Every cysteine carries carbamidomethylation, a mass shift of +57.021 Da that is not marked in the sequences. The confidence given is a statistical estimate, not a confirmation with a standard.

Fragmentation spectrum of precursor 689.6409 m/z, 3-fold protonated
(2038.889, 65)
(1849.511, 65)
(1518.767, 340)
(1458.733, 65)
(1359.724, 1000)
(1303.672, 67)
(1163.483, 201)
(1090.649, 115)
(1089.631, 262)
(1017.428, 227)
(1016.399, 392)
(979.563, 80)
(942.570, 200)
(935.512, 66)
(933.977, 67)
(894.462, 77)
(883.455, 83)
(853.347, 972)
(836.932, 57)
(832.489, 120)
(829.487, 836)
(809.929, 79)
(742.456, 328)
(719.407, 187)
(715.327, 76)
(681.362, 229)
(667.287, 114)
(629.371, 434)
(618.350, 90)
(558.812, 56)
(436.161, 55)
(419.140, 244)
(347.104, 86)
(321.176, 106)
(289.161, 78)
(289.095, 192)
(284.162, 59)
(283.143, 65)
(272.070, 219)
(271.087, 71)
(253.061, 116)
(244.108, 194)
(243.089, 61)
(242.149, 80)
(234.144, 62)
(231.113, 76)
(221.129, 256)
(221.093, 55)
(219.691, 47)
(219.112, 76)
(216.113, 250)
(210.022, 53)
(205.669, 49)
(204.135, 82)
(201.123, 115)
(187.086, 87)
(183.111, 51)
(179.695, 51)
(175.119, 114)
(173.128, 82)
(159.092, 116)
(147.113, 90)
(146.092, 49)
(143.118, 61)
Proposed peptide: GWNTFGLQFYGECWSSK [very strong]
Modifications: only the fixed ones
Elemental formula: C96H127N23O27S
Calculated monoisotopic mass: 2065.8992 Da
Mass error: +0.8 ppm
Cleavages seen: 7 of 16
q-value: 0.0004
Taxon: Nematostella vectensis
Residues whose order the peaks leave open: G1-W2, N3-Q8, F9-Y10, G11-E12, C13-W14
Fragment ions:
y1: 147.113
y2: 234.144
y3: 321.176
y5: 667.287
y7: 853.347
y9: 1163.483
b2: 244.108
a2: 216.113
int GEC: 347.104
Imm-W: 159.092

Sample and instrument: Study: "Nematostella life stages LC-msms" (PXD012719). Sampled organism(s): Nematostella vectensis. The proteins were cleaved with trypsin. MS/MS acquired on Q Exactive. Fragment peaks have been charge-reduced to 1+ wherever their charge could be determined.